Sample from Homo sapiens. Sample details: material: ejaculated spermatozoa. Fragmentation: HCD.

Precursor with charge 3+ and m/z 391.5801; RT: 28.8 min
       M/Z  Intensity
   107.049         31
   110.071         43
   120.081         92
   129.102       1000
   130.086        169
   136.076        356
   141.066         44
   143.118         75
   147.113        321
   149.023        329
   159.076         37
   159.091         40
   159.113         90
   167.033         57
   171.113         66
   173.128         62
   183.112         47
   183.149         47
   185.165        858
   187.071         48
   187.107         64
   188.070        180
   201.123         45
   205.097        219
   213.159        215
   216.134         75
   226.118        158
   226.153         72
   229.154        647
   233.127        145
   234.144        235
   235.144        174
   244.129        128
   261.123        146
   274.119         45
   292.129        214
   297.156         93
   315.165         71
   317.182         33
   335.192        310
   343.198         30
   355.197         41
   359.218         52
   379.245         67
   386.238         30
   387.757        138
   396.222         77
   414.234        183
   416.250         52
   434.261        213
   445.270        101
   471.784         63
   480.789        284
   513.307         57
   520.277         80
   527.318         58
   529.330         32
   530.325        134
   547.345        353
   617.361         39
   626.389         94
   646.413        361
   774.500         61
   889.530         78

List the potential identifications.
{"LVADKVIVTSK": "99%"}

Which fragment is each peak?
m/z 129.102: y1-H2O
m/z 130.086: y1-NH3
m/z 143.118: VA-CO internal
m/z 147.113: y1
m/z 159.076: AD-CO internal
m/z 171.113: VA internal
m/z 173.128: VT-CO internal
m/z 183.112: VT-H2O internal
m/z 185.165: a2
m/z 187.071: AD internal
m/z 201.123: VT internal
m/z 213.159: b2
m/z 216.134: y2-H2O
m/z 234.144: y2
m/z 244.129: DK internal
m/z 315.165: ADK internal
m/z 317.182: y3-H2O
m/z 335.192: y3
m/z 343.198: DKV internal
m/z 379.245: y7-NH3++
m/z 387.757: y7++
m/z 414.234: VADK internal
m/z 416.250: y4-H2O
m/z 434.261: y4
m/z 445.270: y8++
m/z 471.784: y9-H2O++
m/z 480.789: y9++
m/z 527.318: b5
m/z 529.330: y5-H2O
m/z 530.325: y10++
m/z 547.345: y5
m/z 626.389: b6
m/z 646.413: y6
m/z 774.500: y7
m/z 889.530: y8

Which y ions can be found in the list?
y1, y2, y3, y4, y5, y6, y7, y8, y9 and y10.

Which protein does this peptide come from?
Endoplasmin (HSP90B1, P14625), residues 204 to 214.

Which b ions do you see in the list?
b2, b5 and b6.